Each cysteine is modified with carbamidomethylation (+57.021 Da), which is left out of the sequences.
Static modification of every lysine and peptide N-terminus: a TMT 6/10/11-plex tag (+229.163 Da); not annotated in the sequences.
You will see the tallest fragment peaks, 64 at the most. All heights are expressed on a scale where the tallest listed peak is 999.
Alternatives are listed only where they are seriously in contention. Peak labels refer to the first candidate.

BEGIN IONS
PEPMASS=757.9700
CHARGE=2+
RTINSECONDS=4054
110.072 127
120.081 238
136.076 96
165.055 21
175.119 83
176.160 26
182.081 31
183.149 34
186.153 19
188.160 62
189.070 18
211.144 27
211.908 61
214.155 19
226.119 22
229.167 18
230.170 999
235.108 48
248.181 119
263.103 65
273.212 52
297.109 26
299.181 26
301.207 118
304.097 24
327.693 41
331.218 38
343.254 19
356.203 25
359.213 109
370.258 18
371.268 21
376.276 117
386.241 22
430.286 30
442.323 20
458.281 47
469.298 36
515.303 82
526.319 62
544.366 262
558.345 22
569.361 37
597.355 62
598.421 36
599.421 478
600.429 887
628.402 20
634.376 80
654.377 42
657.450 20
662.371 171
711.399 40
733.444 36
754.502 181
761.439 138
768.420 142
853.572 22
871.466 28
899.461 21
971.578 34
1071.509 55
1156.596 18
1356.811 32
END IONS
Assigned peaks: 120.081: F immonium; 230.170: cleaved tag; 331.218: a1; 359.213: b1; 376.276: y1; 430.286: a2; 458.281: b2; 515.303: b3; 544.366: y3; 634.376: a4; 657.450: y4; 662.371: b4; 733.444: a5; 754.502: y5; 761.439: b5; 853.572: y6; 971.578: b7
Matches: {"EVGFVPLPAK": "very high, 99%"}
Precursor error: -1.3 ppm
Intensity explained: 44%
Cleavages seen: 8 of 9
Observed mass: 1513.925 Da

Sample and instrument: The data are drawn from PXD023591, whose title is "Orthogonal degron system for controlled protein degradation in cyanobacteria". The material is from Synechococcus elongatus PCC 7942 = FACHB-805. The peptides come from proteins digested with trypsin.